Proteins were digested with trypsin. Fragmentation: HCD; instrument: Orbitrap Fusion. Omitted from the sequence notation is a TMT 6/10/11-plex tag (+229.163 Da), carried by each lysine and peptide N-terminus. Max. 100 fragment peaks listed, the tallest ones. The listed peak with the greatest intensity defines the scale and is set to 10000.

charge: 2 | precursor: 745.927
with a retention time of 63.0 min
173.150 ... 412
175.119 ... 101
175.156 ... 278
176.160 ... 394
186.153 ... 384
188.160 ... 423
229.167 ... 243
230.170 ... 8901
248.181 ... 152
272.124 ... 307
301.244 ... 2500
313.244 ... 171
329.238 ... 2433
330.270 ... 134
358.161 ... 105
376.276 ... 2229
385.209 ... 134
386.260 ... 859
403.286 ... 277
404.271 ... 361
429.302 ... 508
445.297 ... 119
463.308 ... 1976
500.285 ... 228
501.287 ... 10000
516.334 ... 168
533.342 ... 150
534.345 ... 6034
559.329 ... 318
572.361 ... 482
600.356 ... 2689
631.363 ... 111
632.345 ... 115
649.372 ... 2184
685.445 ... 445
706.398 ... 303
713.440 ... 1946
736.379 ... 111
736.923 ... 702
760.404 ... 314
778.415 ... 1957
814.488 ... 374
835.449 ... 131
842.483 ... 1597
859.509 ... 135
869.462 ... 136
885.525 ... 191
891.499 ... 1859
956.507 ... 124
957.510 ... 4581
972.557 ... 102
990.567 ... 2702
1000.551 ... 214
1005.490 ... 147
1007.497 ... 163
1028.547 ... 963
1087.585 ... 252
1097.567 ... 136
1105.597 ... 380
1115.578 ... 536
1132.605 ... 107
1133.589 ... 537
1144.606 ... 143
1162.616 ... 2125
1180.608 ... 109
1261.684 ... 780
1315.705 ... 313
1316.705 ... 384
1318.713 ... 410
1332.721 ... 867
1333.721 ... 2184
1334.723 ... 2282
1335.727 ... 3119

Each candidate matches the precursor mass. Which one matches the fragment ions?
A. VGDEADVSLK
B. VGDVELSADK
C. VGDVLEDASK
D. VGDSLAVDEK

Selected: C, VGDVLEDASK. Matching b and y ions: 8 for A, 13 for B, 18 for C and 8 for D.

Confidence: 0.99
Explained peaks:
* 230.170 = whole tag
* 272.124 = internal GDV
* 301.244 = a(1)
* 329.238 = b(1)
* 358.161 = internal LED
* 376.276 = y(1)
* 385.209 = internal GDVL
* 386.260 = b(2)
* 445.297 = y(2)-H2O
* 463.308 = y(2)
* 501.287 = b(3)
* 516.334 = y(3)-H2O
* 534.345 = y(3)
* 572.361 = a(4)
* 600.356 = b(4)
* 631.363 = y(4)-H2O
* 632.345 = y(4)-NH3
* 649.372 = y(4)
* 685.445 = a(5)
* 713.440 = b(5)
* 736.923 = prec-H2O²⁺
* 760.404 = y(5)-H2O
* 778.415 = y(5)
* 814.488 = a(6)
* 842.483 = b(6)
* 891.499 = y(6)
* 957.510 = b(7)
* 972.557 = y(7)-H2O
* 990.567 = y(7)
* 1000.551 = a(8)
* 1028.547 = b(8)
* 1087.585 = y(8)-H2O
* 1097.567 = b(9)-H2O
* 1105.597 = y(8)
* 1115.578 = b(9)
* 1144.606 = y(9)-H2O
* 1162.616 = y(9)